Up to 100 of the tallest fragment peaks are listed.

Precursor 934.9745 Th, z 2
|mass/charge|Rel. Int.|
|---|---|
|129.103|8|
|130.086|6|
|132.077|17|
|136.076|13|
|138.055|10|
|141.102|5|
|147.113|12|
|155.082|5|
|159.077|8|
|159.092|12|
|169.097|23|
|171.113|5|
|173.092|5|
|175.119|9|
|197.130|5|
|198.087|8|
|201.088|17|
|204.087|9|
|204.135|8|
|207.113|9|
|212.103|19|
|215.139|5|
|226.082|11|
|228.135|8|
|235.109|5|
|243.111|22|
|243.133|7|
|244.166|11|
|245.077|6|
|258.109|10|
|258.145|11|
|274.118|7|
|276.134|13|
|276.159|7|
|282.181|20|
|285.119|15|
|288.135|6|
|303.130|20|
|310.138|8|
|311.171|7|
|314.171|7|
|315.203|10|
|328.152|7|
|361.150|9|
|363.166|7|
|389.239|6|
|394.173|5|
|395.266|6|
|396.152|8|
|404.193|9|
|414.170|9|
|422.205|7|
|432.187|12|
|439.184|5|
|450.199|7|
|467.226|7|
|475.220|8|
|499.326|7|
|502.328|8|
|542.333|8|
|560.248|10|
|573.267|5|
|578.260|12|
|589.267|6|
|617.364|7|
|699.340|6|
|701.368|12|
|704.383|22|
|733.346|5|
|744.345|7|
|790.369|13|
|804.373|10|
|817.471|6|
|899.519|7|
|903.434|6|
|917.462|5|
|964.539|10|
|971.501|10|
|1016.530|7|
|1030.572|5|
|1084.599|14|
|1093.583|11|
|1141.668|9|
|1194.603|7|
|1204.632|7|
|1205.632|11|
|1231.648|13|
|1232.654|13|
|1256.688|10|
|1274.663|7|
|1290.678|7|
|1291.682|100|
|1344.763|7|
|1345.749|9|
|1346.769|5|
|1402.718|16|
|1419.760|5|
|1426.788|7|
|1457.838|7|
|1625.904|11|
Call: ASGSFQPTEFLSN[Deamidated]LLEK
Estimated probability: 0.98
Alternative assignments: none in contention
Chemical formula: C84H129N19O29
Precursor mass error: +7.5 ppm
Backbone bonds with an ion: 13 of 16
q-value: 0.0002
Measured neutral mass: 1867.934 Da
Residues whose order the peaks leave open: A1-S2, G3-S4, S12-N13
Matched peaks: 129.103: y1-H2O, 130.086: y1-NH3, 147.113: y1, 159.077: b2, 198.087: b3-H2O, 258.145: y2-H2O, 276.159: y2, 285.119: b4-H2O, 303.130: b4, 310.138: internal PTE-H2O, 328.152: internal PTE, 363.166: internal SFQ, 389.239: y3, 422.205: a5, 432.187: b5-H2O, 450.199: b5, 475.220: internal PTEF, 502.328: y4, 560.248: b6-H2O, 578.260: b6, 701.368: y12-H2O++, 704.383: y6, 817.471: y7, 964.539: y8, 1093.583: y9, 1194.603: y10, 1274.663: y11-NH3, 1291.682: y11, 1402.718: y12-NH3, 1419.760: y12

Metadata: The digesting enzyme was trypsin. Ions fragmented via HCD.